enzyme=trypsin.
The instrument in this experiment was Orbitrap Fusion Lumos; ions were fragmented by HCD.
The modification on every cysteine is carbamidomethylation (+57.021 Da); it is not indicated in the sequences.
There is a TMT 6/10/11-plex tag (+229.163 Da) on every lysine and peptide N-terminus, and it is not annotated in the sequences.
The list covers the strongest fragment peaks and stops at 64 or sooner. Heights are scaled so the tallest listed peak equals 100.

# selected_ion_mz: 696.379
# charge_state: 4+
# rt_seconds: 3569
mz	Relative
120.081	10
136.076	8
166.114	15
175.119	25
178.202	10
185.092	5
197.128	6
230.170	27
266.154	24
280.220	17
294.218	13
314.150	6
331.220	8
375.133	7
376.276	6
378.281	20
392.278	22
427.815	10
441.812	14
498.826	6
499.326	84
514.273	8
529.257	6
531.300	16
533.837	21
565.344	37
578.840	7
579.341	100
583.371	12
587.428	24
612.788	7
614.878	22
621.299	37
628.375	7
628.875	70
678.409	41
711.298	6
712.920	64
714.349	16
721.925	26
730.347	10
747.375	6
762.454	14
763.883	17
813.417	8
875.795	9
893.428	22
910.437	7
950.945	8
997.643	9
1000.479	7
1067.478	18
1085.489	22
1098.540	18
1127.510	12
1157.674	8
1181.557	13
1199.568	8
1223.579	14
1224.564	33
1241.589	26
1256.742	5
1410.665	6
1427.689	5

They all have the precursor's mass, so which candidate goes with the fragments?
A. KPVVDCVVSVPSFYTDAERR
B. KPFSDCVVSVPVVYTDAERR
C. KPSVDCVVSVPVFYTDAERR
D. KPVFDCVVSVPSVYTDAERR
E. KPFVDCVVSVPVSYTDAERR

KPVVDCVVSVPSFYTDAERR, candidate A. Matched fragment ions of the b and y series: 30 for A, 10 for B, 11 for C, 12 for D and 10 for E.

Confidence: 0.99
Identified fragments: 175.119: y1; 331.220: y2; 166.114: y2++; 531.300: y4; 266.154: y4++; 747.375: y6; 910.437: y7; 529.257: y8++; 1241.589: y10; 621.299: y10++; 1427.689: y12; 714.349: y12++; 763.883: y13++; 813.417: y14++; 893.428: y15++; 950.945: y16++; 1000.479: y17++; 1098.540: y19++; 587.428: b1; 294.218: b1++; 392.278: b3++; 441.812: b4++; 997.643: b5; 499.326: b5++; 1157.674: b6; 579.341: b6++; 1256.742: b7; 628.875: b7++; 678.409: b8++; 721.925: b9++; 514.273: y4-NH3; 730.347: y6-NH3; 1127.510: y9-NH3; 1223.579: y10-H2O; 1224.564: y10-NH3; 612.788: y10-NH3++; 1410.665: y12-NH3; 712.920: b9-H2O++; 762.454: b10-H2O++; 185.092: internal PS; 197.128: internal PV; 375.133: internal VDC; 711.298: internal PSFYTD; 120.081: F immonium; 136.076: Y immonium; 230.170: cleaved tag